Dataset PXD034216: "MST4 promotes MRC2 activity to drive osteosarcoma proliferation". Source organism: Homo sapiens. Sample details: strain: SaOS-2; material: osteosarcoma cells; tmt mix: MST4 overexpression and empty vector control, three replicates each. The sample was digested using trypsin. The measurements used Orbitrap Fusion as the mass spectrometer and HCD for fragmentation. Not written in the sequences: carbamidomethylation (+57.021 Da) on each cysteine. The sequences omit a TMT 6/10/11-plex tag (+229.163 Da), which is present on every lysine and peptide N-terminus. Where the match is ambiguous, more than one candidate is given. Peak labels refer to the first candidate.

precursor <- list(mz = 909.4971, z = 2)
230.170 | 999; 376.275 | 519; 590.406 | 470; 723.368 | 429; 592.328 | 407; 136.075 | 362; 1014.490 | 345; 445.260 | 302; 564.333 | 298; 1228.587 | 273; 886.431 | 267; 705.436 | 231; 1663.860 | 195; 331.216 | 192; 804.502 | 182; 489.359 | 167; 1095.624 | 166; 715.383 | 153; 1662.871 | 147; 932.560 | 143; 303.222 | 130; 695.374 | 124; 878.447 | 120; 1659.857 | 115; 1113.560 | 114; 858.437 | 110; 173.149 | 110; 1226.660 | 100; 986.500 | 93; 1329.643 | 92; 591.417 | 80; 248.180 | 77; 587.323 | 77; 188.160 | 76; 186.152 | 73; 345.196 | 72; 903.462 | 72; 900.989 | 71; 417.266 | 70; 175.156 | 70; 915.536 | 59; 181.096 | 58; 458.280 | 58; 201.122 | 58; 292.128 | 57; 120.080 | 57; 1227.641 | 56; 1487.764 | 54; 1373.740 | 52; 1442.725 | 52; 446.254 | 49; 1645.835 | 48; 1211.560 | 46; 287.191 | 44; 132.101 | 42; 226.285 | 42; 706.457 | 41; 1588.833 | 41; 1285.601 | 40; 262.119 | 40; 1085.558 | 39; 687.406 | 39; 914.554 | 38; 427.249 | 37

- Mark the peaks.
  immonium F = 120.08 | immonium Y = 136.08 | intact tag = 230.17 | internal NF = 262.12 | internal YQ = 292.13 | a1 = 303.22 | b1 = 331.22 | y1 = 376.28 | a2 = 417.27 | b2-H2O = 427.25 | b2 = 445.26 | y2 = 489.36 | a3 = 564.33 | y3 = 590.41 | b3 = 592.33 | a4 = 695.37 | y4 = 705.44 | b4 = 723.37 | y5 = 804.50 | a5 = 858.44 | b5 = 886.43 | precursor-NH3^2 = 900.99 | y6-H2O = 914.55 | y6-NH3 = 915.54 | y6 = 932.56 | a6 = 986.50 | b6 = 1014.49 | a7 = 1085.56 | y7 = 1095.62 | b7 = 1113.56 | b8-NH3 = 1211.56 | y8 = 1226.66 | b8 = 1228.59 | b9 = 1329.64 | y9 = 1373.74 | b10 = 1442.73 | y10 = 1487.76

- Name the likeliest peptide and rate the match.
  TNFMYQVDTLK
How sure: almost certain, 99%
Lower-ranked matches: none in contention

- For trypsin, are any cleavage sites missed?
  No site was missed.